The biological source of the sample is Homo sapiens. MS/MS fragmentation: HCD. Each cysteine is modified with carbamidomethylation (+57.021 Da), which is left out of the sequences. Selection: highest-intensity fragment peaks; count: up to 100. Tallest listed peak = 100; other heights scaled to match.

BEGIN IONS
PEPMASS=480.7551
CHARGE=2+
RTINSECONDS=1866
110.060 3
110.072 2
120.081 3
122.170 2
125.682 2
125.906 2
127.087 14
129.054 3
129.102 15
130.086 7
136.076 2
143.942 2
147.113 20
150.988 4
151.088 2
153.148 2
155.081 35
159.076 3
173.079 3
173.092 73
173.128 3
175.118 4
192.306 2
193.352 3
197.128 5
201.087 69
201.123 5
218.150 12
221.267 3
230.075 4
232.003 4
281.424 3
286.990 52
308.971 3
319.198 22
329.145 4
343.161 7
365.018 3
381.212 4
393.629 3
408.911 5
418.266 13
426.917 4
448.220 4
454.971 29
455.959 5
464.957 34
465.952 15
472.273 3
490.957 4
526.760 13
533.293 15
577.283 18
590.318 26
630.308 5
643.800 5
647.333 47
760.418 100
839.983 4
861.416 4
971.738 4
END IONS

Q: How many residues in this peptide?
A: The peptide has 9 residues.

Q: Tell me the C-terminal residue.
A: Lysine, K.

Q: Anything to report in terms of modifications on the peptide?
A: Negative.

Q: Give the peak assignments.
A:
760.418  y7
173.092  a2
201.087  b2
647.333  y6
319.198  y3
147.113  y1
129.102  y1-H2O
533.293  y5
418.266  y4
218.150  y2
343.161  LND internal
130.086  y1-NH3
201.123  y2-NH3
630.308  y6-NH3
329.145  NDV internal
230.075  ND internal

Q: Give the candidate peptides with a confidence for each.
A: AELNDVTAK
Certainty: secure, 99%

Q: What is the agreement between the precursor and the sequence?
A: The expected m/z is 480.7535, making the error +3.4 ppm.

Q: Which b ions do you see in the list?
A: b2.

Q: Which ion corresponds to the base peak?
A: Peak at m/z 760.418, assigned y7: the last 7 residues (LNDVTAK), charge 1+.

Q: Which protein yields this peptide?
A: RING finger protein 141 (RNF141, Q8WVD5), residues 43 to 51.